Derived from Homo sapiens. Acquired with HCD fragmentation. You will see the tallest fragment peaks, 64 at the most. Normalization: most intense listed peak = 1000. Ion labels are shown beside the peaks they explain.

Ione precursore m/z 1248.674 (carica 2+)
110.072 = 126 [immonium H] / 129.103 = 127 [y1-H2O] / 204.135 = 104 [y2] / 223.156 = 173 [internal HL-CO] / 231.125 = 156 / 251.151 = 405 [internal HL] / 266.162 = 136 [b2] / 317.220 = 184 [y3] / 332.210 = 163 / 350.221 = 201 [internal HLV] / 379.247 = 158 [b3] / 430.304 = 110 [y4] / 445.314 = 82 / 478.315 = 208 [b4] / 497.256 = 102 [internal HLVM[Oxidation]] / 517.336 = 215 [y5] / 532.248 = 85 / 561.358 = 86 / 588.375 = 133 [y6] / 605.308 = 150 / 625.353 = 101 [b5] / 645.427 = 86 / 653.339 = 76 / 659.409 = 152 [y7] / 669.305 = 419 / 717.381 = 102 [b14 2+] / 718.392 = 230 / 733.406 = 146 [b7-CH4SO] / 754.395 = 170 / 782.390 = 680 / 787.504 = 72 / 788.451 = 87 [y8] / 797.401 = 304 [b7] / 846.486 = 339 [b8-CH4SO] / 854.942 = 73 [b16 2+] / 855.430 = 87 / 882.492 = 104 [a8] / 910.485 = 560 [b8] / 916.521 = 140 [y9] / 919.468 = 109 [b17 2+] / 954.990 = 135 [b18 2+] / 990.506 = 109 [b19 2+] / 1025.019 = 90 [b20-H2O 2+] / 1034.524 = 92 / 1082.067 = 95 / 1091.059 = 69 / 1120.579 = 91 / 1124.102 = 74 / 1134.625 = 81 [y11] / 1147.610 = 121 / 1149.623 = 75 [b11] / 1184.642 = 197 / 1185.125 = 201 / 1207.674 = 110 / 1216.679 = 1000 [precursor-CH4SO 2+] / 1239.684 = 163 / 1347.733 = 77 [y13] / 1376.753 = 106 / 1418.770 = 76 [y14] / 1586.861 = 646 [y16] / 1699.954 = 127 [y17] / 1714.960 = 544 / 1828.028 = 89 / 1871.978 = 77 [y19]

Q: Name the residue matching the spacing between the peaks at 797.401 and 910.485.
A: With a residue mass of 113.084, leucine or isoleucine (L/I) matches the gap of 113.084.

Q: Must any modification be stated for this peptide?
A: Yes, record oxidation on M5.

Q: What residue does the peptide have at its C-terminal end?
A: It is lysine (K).

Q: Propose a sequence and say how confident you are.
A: KHLVM[Oxidation]GDIPAAVNAFQEAASLLGK
P(correct): 99%

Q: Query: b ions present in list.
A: b2, b3, b4, b5, b7, b8, b11, b14, b16, b17, b18 and b19.

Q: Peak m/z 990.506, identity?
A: Peak at m/z 990.506, assigned b19 2+: the first 19 residues (KHLVMGDIPAAVNAFQEAA), charge 2+.

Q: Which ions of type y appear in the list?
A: y2, y3, y4, y5, y6, y7, y8, y9, y11, y13, y14, y16, y17 and y19.

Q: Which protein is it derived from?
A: Nuclear autoantigenic sperm protein (NASP, P49321), residues 52 to 75.